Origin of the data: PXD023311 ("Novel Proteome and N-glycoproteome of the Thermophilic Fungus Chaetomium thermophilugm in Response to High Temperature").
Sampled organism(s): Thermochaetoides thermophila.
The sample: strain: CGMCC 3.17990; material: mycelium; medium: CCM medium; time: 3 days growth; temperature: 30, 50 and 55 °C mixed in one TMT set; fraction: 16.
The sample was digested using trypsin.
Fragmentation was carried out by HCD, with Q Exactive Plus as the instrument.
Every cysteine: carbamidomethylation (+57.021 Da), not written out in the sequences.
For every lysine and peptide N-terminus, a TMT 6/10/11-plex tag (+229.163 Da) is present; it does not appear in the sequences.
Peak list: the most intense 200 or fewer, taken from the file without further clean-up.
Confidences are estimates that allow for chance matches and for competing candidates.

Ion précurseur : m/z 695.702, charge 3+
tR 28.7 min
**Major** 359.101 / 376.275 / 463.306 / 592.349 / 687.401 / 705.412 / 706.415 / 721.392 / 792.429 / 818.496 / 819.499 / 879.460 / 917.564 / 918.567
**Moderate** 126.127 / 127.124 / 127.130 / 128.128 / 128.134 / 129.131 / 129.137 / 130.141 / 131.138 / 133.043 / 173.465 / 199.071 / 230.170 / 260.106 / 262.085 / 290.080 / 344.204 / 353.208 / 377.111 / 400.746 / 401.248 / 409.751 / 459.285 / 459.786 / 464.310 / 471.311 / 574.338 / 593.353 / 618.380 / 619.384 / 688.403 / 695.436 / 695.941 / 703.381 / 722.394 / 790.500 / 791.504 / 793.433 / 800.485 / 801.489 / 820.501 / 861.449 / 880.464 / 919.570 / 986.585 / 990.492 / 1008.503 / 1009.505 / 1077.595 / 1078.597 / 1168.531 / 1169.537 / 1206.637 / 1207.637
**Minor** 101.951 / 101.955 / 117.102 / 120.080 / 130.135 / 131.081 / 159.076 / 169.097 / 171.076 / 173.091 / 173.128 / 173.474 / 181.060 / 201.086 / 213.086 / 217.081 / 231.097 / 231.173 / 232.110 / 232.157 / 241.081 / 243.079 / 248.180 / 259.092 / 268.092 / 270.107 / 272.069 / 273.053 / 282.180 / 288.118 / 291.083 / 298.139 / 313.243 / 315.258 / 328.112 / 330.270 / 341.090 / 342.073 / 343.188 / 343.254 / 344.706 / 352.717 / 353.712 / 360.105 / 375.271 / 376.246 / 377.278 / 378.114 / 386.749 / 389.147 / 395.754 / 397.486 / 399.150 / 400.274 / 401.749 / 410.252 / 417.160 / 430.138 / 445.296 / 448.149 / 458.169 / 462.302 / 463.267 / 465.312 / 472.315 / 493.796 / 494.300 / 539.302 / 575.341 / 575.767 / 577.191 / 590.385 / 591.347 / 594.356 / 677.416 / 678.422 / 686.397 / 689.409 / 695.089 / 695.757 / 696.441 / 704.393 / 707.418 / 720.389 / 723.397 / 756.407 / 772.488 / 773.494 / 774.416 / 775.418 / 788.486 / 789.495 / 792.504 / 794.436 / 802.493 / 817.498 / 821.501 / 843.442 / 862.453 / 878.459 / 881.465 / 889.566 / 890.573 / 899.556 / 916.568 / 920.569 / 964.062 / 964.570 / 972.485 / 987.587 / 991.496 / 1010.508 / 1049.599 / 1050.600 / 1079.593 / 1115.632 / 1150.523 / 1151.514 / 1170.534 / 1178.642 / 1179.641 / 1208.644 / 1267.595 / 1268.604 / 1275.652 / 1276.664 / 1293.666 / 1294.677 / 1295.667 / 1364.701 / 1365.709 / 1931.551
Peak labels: 376.275 is y1+ +K, 463.306 is y2+ +S, 232.157 is y2++, 592.349 is y3+ +E, 721.392 is y4+ +E, 792.429 is y5+ +A, 879.460 is y6+ +S, 1008.503 is y7+ +E, 1168.531 is y8+ +C, 1267.595 is y9+ +V, 343.254 is b1+ +I, 400.274 is b2+ +G, 471.311 is b3+ +A, 618.380 is b4+ +F, 705.412 is b5+ +S, 818.496 is b6+ +I, 917.564 is b7+ +V, 1077.595 is b8+ +C, 1206.637 is b9+ +E, 1293.666 is b10+ +S, 1364.701 is b11+ +A, 445.296 is y2-H2O+, 574.338 is y3-H2O+, 703.381 is y4-H2O+, 774.416 is y5-H2O+, 861.449 is y6-H2O+, 990.492 is y7-H2O+, 1150.523 is y8-H2O+, 575.767 is y8-H2O++, 687.401 is b5-H2O+, 800.485 is b6-H2O+, 899.556 is b7-H2O+, 1275.652 is b10-H2O+, 315.258 is a1+, 590.385 is a4+, 677.416 is a5+, 790.500 is a6+, 889.566 is a7+, 1049.599 is a8+, 1178.642 is a9+, 131.081 is SA-CO internal, 159.076 is SA internal, 173.091 is AE-CO internal, 199.071 is ES-H2O internal, 201.086 is AE internal, 217.081 is ES internal, 231.097 is EE-CO internal, 232.110 is VC-CO internal, 241.081 is EE-H2O internal, 259.092 is EE internal, 260.106 is VC internal, 262.085 is CE-CO internal, 270.107 is ESA-H2O internal, 272.069 is CE-H2O internal, 288.118 is ESA internal, 290.080 is CE internal, 359.101 is CES-H2O internal, 377.111 is CES internal, 389.147 is VCE internal, 417.160 is ESAE internal, 448.149 is CESA internal, 120.080 is imm F, 133.043 is imm C(cam), 230.170 is whole tag, 126.127 is tag reporter, 127.124 is tag reporter, 127.130 is tag reporter, 128.128 is tag reporter, 128.134 is tag reporter, 129.131 is tag reporter, 129.137 is tag reporter, 130.135 is tag reporter, 130.141 is tag reporter, 131.138 is tag reporter, 231.173 is whole tag iso1, 291.083 is CE internal iso1, 360.105 is CES-H2O internal iso1, 377.278 is y1+ iso1, 378.114 is CES internal iso1, 464.310 is y2+ iso1, 465.312 is y2+ iso2, 472.315 is b3+ iso1, 575.341 is y3-H2O+ iso1, 593.353 is y3+ iso1, 594.356 is y3+ iso2, 619.384 is b4+ iso1, 678.422 is a5+ iso1, 688.403 is b5-H2O+ iso1, 689.409 is b5-H2O+ iso2, 706.415 is b5+ iso1, 707.418 is b5+ iso2, 722.394 is y4+ iso1, 723.397 is y4+ iso2, 775.418 is y5-H2O+ iso1, 791.504 is a6+ iso1, 792.504 is a6+ iso2, 793.433 is y5+ iso1, 794.436 is y5+ iso2, 801.489 is b6-H2O+ iso1, 802.493 is b6-H2O+ iso2, 819.499 is b6+ iso1, 820.501 is b6+ iso2, 821.501 is b6+ iso3, 862.453 is y6-H2O+ iso1, 880.464 is y6+ iso1, 881.465 is y6+ iso2, 890.573 is a7+ iso1, 918.567 is b7+ iso1, 919.570 is b7+ iso2, 920.569 is b7+ iso3, 991.496 is y7-H2O+ iso1, 1009.505 is y7+ iso1, 1010.508 is y7+ iso2, 1050.600 is a8+ iso1, 1078.597 is b8+ iso1, 1079.593 is b8+ iso2, 1169.537 is y8+ iso1, 1170.534 is y8+ iso2, 1179.641 is a9+ iso1, 1207.637 is b9+ iso1, 1208.644 is b9+ iso2, 1268.604 is y9+ iso1, 1276.664 is b10-H2O+ iso1, 1294.677 is b10+ iso1, 1365.709 is b11+ iso1
Hits:
#1 IGAFSIVCESAEESK: firm
Chemical formula: C85[13C]8H151N19[15N]2O30S
Bond coverage: 14 of 14
Protein match: Aspartate aminotransferase (CTHT_0000600, G0RYU4)
Position in protein: 279-293
Neutral mass: 2084.084 Da
Residues whose order the peaks leave open: none